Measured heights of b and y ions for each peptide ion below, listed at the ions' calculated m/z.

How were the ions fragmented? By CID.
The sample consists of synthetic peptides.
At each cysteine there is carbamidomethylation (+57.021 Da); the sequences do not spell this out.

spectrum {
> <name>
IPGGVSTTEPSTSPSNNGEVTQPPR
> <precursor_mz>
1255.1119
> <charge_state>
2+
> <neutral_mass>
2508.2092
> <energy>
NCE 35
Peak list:
369.224(8.2) "y3"; 424.255(1.7) "b5"
497.283(2.7) "y4"; 511.287(0.6) "b6"
598.331(6.2) "y5"; 612.335(0.8) "b7"
648.321(0.5) "y12++"; 691.837(0.2) "y13++"
697.399(5.9) "y6"; 713.383(1.1) "b8"
742.360(0.1) "y14++"; 826.442(2.4) "y7"
842.425(21.4) "b9"; 883.463(6.5) "y8"
898.924(0.4) "y17++"; 939.478(0.8) "b10"
949.448(0.4) "y18++"; 997.506(5.6) "y9"
1026.510(1.5) "b11"; 1043.488(1.1) "y20++"
1093.022(1.3) "y21++"; 1111.549(3.0) "y10"
1127.558(3.4) "b12"; 1214.590(7.2) "b13"
1295.634(41.0) "y12"; 1311.643(0.4) "b14"
1382.666(18.1) "y13"; 1398.675(0.8) "b15"
1483.714(6.4) "y14"; 1512.718(2.4) "b16"
1570.746(4.1) "y15"; 1626.761(2.4) "b17"
1667.798(100.0) "y16"; 1683.782(0.6) "b18"
1796.841(12.1) "y17"; 1812.825(3.5) "b19"
1897.889(7.5) "y18"; 1911.893(3.3) "b20"
1998.936(3.3) "y19"
}

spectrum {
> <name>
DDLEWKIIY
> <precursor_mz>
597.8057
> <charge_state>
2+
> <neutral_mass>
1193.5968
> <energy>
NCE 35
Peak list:
182.081(23.2) "y1"; 231.061(2.3) "b2"
268.676(0.1) "y4++"; 295.165(15.8) "y2"
344.145(8.7) "b3"; 394.185(0.2) "b6++"
408.249(1.9) "y3"; 426.237(0.3) "y6++"
450.727(3.3) "b7++"; 473.188(17.9) "b4"
482.779(6.7) "y7++"; 507.269(26.6) "b8++"
536.344(15.0) "y4"; 540.292(0.5) "y8++"
659.267(14.0) "b5"; 722.424(31.0) "y5"
787.362(4.2) "b6"; 851.466(14.9) "y6"
900.446(42.3) "b7"; 964.550(3.9) "y7"
1013.530(100.0) "b8"; 1079.577(0.1) "y8"
}

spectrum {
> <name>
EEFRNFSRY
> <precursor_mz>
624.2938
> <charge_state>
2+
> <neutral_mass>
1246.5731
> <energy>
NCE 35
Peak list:
182.081(1.1) "y1"; 259.092(82.7) "b2"
338.182(4.3) "y2"; 406.161(89.5) "b3"
412.190(2.2) "b6++"; 421.717(1.4) "y6++"
425.214(17.1) "y3"; 455.706(1.1) "b7++"
495.251(100.0) "y7++"; 533.757(49.2) "b8++"
559.773(40.9) "y8++"; 562.262(7.5) "b4"
572.283(6.8) "y4"; 676.305(2.7) "b5"
686.326(14.1) "y5"; 823.373(3.2) "b6"
842.427(0.1) "y6"; 910.405(2.2) "b7"
1066.506(2.2) "b8"
}